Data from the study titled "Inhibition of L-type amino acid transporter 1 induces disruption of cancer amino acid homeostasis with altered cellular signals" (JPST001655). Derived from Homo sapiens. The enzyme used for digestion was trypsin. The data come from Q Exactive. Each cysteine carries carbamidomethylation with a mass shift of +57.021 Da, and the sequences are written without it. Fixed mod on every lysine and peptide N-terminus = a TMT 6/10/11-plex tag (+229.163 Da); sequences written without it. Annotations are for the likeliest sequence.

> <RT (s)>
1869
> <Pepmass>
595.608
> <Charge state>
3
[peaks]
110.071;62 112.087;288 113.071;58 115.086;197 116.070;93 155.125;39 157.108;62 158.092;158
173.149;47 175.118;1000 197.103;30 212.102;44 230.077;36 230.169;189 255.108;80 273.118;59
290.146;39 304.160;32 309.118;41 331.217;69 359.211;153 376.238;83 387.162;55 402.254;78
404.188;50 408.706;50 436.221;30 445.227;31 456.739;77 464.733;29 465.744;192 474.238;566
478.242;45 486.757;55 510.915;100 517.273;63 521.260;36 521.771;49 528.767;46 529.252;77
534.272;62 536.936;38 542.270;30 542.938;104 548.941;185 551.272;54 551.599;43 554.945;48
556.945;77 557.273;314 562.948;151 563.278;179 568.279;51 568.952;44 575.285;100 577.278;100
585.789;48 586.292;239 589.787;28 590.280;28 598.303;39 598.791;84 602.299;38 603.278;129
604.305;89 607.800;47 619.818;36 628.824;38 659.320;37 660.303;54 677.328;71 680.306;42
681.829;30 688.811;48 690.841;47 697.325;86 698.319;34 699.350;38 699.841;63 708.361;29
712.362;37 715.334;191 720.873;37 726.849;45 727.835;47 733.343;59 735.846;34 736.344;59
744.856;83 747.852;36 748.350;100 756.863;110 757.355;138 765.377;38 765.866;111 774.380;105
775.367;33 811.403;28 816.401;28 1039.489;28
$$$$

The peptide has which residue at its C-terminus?
R, arginine.

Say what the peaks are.
112.087 Imm-R-NH3; 157.108 y1-H2O; 158.092 y1-NH3; 175.118 y1; 230.077 int. ND; 230.169 intact tag; 273.118 y2-NH3; 290.146 y2; 331.217 a1; 359.211 b1; 387.162 y3-NH3; 404.188 y3; 408.706 b5++; 436.221 y7-H3PO4++; 474.238 b2; 478.242 b6-NH3++; 486.757 b6++; 517.273 y4; 542.270 b7-H2O++; 551.272 b7++; 562.948 prec-H3PO4+++; 563.278 prec-H3PO4+++ 13C; 575.285 a3; 585.789 b8-H3PO4++; 586.292 y5-H3PO4; 603.278 b3; 660.303 b4; 699.350 b10-H3PO4++; 715.334 y6-H3PO4; 748.350 b10++; 756.863 b11-H3PO4++; 816.401 b5

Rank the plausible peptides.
{"EDEGRRES(ph)INDR": "high, 99%"}

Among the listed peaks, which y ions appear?
y1, y2, y3 and y4.

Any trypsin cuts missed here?
2, located after R5 and R6.

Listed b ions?
b1, b2, b3, b4, b5, b6, b7 and b10.

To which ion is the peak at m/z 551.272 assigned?
That peak, m/z 551.272, is b7++: the first 7 residues (EDEGRRE), charge 2+.